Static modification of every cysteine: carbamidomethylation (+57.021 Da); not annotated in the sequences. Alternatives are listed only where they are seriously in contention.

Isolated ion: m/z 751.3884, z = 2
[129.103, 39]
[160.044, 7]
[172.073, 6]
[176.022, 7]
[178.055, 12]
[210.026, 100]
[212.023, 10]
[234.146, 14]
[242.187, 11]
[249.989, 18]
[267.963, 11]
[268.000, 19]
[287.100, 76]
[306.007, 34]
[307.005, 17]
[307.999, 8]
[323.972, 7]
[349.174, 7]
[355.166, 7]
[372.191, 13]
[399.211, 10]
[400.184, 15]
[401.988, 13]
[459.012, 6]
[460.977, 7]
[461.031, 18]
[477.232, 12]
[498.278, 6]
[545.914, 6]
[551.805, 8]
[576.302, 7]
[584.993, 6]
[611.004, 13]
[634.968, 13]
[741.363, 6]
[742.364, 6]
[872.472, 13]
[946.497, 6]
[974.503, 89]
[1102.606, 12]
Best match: GNDLKPAMVVQDSK 99%
Modifications: none; Elemental formula: C63H108N18O22S; Error: +1.1 ppm; Matched intensity: 45%; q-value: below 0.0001; Precursor neutral mass: 1500.762 Da; Stretches of unproven order: G1-N2, P6-V9, S13-K14
Identified fragments:
- y9, 974.503
- b3, 287.100
- y1-H2O, 129.103
- b4, 400.184
- y2, 234.146
- a4, 372.191
- y4, 477.232
- y10, 1102.606
- internal PAMV, 399.211
- y10^2, 551.805
- y5, 576.302
- y3, 349.174
- b2, 172.073
- internal PAMVV, 498.278

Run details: Enzyme: trypsin. Spectrometer: Q Exactive.